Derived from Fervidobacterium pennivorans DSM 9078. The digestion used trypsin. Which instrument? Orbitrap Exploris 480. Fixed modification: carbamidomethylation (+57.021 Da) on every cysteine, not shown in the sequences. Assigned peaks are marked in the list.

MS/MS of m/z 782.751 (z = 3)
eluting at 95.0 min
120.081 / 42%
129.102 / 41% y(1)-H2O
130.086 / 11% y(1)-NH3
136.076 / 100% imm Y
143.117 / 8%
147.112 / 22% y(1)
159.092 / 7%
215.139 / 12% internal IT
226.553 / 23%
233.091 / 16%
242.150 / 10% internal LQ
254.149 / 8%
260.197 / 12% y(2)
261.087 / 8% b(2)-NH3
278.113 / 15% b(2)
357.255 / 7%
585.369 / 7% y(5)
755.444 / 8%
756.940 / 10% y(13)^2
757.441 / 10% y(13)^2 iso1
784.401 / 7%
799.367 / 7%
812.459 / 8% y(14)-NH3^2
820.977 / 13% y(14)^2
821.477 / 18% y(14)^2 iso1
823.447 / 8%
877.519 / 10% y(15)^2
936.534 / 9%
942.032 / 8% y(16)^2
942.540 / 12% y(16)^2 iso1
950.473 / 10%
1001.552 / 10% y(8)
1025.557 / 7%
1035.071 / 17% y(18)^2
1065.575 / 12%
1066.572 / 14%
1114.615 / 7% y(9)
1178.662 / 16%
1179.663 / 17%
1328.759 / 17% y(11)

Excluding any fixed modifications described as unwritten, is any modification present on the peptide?
Modifications to report: none.

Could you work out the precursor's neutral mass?
2345.231 Da, which is the difference m/z − 1.00728 multiplied by 3.

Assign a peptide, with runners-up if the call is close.
YNGEELQAITLIMREPEVLK
How sure: high
Could also be: none

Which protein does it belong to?
Uncharacterized protein (Ferpe_0003, H9U9H3), residues 194 to 213.

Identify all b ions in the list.
b2.

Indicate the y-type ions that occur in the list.
y1, y2, y5, y8, y9, y11, y13, y14, y15, y16 and y18.

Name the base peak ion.
Peak at m/z 136.076, assigned imm Y: the immonium ion of tyrosine.